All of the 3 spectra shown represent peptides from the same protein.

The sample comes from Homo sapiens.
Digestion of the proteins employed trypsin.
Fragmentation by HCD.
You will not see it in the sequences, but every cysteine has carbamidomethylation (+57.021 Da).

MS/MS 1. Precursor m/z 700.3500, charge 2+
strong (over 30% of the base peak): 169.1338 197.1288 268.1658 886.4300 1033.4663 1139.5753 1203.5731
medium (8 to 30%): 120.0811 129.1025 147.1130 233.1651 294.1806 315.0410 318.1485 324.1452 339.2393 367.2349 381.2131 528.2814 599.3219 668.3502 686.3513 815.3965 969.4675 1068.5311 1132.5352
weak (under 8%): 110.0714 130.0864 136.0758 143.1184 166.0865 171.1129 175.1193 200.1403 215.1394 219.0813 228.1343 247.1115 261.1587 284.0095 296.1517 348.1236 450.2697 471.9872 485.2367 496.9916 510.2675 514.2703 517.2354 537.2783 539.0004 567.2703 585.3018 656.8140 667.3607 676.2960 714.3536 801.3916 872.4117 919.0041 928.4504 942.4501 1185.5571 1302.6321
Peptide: PVAVM[Oxidation]AESAFSFK
Confidence: near certain, 99%
Other possibilities: -
Peak annotations: 120.0811 -> F immonium | 129.1025 -> y1-H2O | 130.0864 -> y1-NH3 | 143.1184 -> int. VA-CO | 147.1130 -> y1 | 169.1338 -> a2 | 171.1129 -> int. VA | 197.1288 -> b2 | 219.0813 -> int. M[Oxidation]A | 247.1115 -> int. VM[Oxidation] | 268.1658 -> b3 | 294.1806 -> y2 | 318.1485 -> int. AVM[Oxidation] | 339.2393 -> a4 | 348.1236 -> int. M[Oxidation]AE | 367.2349 -> b4 | 381.2131 -> y3 | 450.2697 -> b5-CH4SO | 485.2367 -> y9-CH4SO 2+ | 510.2675 -> y4-H2O | 514.2703 -> b5 | 517.2354 -> y9 2+ | 528.2814 -> y4 | 585.3018 -> b6 | 599.3219 -> y5 | 668.3502 -> precursor-CH4SO 2+ | 686.3513 -> y6 | 714.3536 -> b7 | 815.3965 -> y7 | 872.4117 -> b9 | 886.4300 -> y8 | 969.4675 -> y9-CH4SO | 1033.4663 -> y9 | 1068.5311 -> y10-CH4SO | 1132.5352 -> y10 | 1139.5753 -> y11-CH4SO | 1185.5571 -> y11-H2O | 1203.5731 -> y11 | 1302.6321 -> y12

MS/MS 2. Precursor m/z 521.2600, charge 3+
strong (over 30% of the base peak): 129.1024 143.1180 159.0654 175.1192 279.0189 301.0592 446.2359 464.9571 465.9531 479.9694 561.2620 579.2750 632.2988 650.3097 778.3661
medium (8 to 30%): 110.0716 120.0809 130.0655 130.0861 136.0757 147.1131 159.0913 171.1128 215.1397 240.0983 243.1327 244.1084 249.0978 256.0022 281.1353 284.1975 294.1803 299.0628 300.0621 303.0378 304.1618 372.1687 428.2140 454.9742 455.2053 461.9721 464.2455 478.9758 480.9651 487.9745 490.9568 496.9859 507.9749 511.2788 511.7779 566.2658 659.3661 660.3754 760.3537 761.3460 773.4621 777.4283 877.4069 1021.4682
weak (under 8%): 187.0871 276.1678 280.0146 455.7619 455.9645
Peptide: GILEQGWQADSTTR
Confidence: near certain, 99%
Other possibilities: -
Peak annotations: 143.1180 -> a2 | 159.0913 -> W immonium | 171.1128 -> b2 | 175.1192 -> y1 | 276.1678 -> y2 | 281.1353 -> y5-H2O 2+ | 284.1975 -> b3 | 372.1687 -> int. QGW | 428.2140 -> int. LEQG | 446.2359 -> y4-H2O | 464.2455 -> y4 | 561.2620 -> y5-H2O | 566.2658 -> y10-H2O 2+ | 579.2750 -> y5 | 632.2988 -> y6-H2O | 650.3097 -> y6 | 760.3537 -> y7-H2O | 761.3460 -> y7-NH3 | 778.3661 -> y7 | 1021.4682 -> y9

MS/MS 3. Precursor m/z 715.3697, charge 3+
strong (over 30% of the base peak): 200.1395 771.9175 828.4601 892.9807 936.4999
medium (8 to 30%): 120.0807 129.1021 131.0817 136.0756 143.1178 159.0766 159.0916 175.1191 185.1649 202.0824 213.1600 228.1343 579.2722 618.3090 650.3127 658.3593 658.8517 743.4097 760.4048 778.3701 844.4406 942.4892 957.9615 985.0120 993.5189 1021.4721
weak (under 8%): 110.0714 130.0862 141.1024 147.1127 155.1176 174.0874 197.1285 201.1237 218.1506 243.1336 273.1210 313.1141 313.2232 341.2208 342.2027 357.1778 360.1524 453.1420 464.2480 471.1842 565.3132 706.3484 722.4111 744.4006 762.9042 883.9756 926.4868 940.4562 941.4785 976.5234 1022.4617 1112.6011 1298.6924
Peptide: SANSELGGIWSVGQRIWQR
Confidence: near certain, 99%
Other possibilities: -
Peak annotations: 131.0817 -> a2 | 159.0766 -> b2 | 159.0916 -> W immonium | 174.0874 -> int. NS-CO | 175.1191 -> y1 | 202.0824 -> int. NS | 228.1343 -> int. LGG | 243.1336 -> int. EL | 273.1210 -> b3 | 341.2208 -> int. LGGI | 357.1778 -> int. ELGG | 360.1524 -> b4 | 471.1842 -> b5-H2O | 565.3132 -> y9 2+ | 658.3593 -> y10 2+ | 743.4097 -> y12 2+ | 762.9042 -> y13-H2O 2+ | 771.9175 -> y13 2+ | 828.4601 -> y14 2+ | 883.9756 -> y15-H2O 2+ | 892.9807 -> y15 2+ | 926.4868 -> y7-NH3 | 936.4999 -> y16 2+ | 985.0120 -> y17-NH3 2+ | 993.5189 -> y17 2+ | 1112.6011 -> y9-NH3

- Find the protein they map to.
  COP9 signalosome complex subunit 8 (COPS8, Q99627).

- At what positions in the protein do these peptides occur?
  PVAVMAESAFSFK (2-14), SANSELGGIWSVGQRIWQR (66-84), GILEQGWQADSTTR (147-160).

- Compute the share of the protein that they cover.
  Residues covered: 46; residues in the protein: 209; coverage: 22%.